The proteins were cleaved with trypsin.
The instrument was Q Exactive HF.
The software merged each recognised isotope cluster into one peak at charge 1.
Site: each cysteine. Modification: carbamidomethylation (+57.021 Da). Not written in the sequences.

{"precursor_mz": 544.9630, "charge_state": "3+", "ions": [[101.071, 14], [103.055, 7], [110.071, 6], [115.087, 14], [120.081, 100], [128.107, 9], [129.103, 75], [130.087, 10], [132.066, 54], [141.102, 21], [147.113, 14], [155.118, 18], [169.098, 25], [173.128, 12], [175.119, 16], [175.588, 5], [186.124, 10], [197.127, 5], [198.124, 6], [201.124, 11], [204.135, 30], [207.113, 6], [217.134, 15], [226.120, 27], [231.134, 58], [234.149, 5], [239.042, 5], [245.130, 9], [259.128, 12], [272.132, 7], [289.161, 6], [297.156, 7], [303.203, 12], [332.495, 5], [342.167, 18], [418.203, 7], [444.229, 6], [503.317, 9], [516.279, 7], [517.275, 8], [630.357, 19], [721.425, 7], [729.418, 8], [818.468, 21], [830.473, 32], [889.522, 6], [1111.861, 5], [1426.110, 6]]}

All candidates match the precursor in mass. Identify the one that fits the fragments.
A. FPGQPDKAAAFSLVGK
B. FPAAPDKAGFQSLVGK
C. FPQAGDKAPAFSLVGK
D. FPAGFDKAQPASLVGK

Select C (FPQAGDKAPAFSLVGK).

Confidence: confident
Labelled peaks: 101.07 = Imm-Q, 120.08 = Imm-F, 129.10 = y1-H2O, 130.09 = y1-NH3, 147.11 = y1, 186.12 = y2-H2O, 204.14 = y2, 217.13 = a2, 245.13 = b2, 297.16 = int PQA, 303.20 = y3, 444.23 = b4, 503.32 = y5, 516.28 = int PAFSL, 721.43 = y7, 818.47 = y8, 889.52 = y9